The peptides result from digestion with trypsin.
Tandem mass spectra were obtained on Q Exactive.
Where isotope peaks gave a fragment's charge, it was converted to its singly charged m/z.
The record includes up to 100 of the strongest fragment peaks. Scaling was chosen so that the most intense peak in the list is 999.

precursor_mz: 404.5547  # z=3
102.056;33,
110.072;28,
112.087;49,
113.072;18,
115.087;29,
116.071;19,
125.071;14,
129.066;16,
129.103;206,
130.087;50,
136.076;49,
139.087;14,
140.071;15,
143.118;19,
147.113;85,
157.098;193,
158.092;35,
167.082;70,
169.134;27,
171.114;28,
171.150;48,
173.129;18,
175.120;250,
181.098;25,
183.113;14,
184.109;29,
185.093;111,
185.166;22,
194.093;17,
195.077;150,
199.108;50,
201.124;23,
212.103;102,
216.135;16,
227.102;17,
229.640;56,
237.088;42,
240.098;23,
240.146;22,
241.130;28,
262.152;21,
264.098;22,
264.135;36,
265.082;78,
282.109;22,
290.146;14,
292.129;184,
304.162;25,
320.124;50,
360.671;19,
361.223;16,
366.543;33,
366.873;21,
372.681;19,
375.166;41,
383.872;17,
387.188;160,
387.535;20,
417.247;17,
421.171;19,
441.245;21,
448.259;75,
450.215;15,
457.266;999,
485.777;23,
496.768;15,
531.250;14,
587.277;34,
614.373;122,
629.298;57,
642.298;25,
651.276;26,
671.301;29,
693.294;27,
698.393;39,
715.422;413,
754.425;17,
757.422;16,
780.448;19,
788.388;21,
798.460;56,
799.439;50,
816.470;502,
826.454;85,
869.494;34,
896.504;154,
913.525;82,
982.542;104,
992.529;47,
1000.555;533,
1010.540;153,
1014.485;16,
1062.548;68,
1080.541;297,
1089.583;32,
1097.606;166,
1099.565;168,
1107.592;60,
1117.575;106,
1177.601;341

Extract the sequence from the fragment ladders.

With m/z 404.5547 and charge 3+, the precursor has a neutral mass of 1210.642 Da.

y series, reading in from the C-terminus, initial value water plus a proton (19.018):
y1 175.120: +156.102 = R
y2 262.152: +87.032 = S
y3 361.223: +99.071 = V
y5 614.373: +253.150 = perhaps P + R (order unknown)
y6 715.422: +101.049 = T
y7 816.470: +101.048 = T
y8 913.525: +97.055 = P
y9 1000.555: +87.030 = S
y10 1097.606: +97.051 = P
Interval from the last y ion to the full peptide (MH+): 114.04 = N

So far the sequence reads NPSPTT<gap 253.150>VSR, with masses in place of the unread parts.

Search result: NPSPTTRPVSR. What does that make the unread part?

The gap of 253.150 is RP, calculated 253.154.
Peptide mass: 1210.642 Da (calculated).

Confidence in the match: 99%
Peak labels:
175.120	y1
262.152	y2
361.223	y3
229.640	y4 2+
614.373	y5
715.422	y6
816.470	y7
913.525	y8
457.266	y8 2+
1000.555	y9
1097.606	y10
366.543	y10 3+
212.103	b2
158.092	y1-NH3
441.245	y4-NH3
698.393	y6-NH3
798.460	y7-H2O
799.439	y7-NH3
896.504	y8-NH3
448.259	y8-H2O 2+
982.542	y9-H2O
194.093	b2-H2O
195.077	b2-NH3
282.109	b3-NH3
184.109	a2
157.098	int(PS-CO)
167.082	int(PS-H2O)
171.114	int(PT-CO)
181.098	int(PT-H2O)
185.093	int(PS)
199.108	int(PT)
387.188	int(SPTT)
112.087	immonium R-NH3